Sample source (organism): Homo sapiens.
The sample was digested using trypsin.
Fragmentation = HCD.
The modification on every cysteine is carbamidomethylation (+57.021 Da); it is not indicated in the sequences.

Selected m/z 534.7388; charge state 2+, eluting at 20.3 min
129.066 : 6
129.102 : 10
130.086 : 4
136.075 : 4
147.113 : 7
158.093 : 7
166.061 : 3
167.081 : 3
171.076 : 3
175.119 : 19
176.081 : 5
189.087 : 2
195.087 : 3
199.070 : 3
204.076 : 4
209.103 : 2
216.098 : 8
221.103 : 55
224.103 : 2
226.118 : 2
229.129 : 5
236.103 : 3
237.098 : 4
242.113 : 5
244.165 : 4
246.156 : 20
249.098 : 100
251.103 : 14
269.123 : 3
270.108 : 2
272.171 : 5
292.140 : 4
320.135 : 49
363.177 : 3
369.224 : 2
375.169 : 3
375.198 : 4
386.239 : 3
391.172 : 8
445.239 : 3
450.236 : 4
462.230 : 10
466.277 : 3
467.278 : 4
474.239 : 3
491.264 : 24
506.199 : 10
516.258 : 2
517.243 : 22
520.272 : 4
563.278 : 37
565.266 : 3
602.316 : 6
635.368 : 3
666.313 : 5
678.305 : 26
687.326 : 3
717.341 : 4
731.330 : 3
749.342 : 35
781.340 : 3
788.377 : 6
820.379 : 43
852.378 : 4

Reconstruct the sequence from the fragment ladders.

The precursor sits at m/z 534.7388 with charge 2+, so the neutral mass is 1067.463 Da.

y series, read from the C-terminus, starting from water plus a proton (19.018):
y1 175.119: +156.101 = R
y2 246.156: +71.037 = A
y3 375.198: +129.042 = E
y4 462.230: +87.032 = S
y5 563.278: +101.048 = T
y6 678.305: +115.027 = D
y7 749.342: +71.037 = A
y8 820.379: +71.037 = A
Gap between the last y ion and the whole peptide (MH+): 248.09 = a gap that may be M(+15.99) + T (this step gives no order)

From the N-terminus, the b series, with one proton (1.007) as its origin:
b2 249.098: +248.091 = a gap that may be M(+15.99) + T (this step gives no order)
b3 320.135: +71.037 = A
b4 391.172: +71.037 = A
b5 506.199: +115.027 = D

These singly charged ions give only part of the sequence: (248.091 Da)AADTSEAR.

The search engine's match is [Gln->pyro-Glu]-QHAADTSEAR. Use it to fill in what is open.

248.091 = [Gln->pyro-Glu]-QH (calculated 248.091)
Total: 1067.463 Da calculated, 1067.463 Da from the precursor.

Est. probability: 0.99
Fragment assignments: 158.093: y1-NH3, 171.076: internal TS-H2O, 175.119: y1, 189.087: internal TS, 209.103: internal HA, 221.103: a2, 229.129: y2-NH3, 246.156: y2, 249.098: b2, 292.140: a3, 320.135: b3, 363.177: a4, 375.198: y3, 391.172: b4, 462.230: y4, 506.199: b5, 563.278: y5, 678.305: y6, 731.330: y7-H2O, 749.342: y7, 820.379: y8